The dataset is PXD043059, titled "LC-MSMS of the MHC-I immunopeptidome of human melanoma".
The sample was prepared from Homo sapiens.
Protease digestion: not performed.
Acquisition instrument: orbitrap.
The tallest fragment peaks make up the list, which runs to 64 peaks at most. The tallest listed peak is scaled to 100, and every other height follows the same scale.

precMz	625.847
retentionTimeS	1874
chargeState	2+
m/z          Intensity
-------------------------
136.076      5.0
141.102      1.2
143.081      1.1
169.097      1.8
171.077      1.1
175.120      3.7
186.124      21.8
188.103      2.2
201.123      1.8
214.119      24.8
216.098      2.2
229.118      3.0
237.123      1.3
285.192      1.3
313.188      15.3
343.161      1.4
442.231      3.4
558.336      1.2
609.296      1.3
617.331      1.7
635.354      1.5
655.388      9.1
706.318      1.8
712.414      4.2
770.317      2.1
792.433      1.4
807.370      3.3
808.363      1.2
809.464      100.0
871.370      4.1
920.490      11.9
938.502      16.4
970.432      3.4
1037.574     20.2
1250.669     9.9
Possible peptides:
* NVVEPGPPSAKR, near certain
Modifications: none | Calculated mass: 1249.6779 Da | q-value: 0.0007 | Protein match: Histone acetyltransferase p300 (EP300, Q09472)
Matched peaks: 175.12 -> y(1) | 186.12 -> a(2) | 201.12 -> int. VE-CO | 214.12 -> b(2) | 229.12 -> int. VE | 285.19 -> a(3) | 313.19 -> b(3) | 442.23 -> b(4) | 558.34 -> y(5) | 617.33 -> precursor-NH3++ | 655.39 -> y(6) | 712.41 -> y(7) | 792.43 -> y(8)-NH3 | 809.46 -> y(8) | 920.49 -> y(9)-H2O | 938.50 -> y(9) | 1037.57 -> y(10)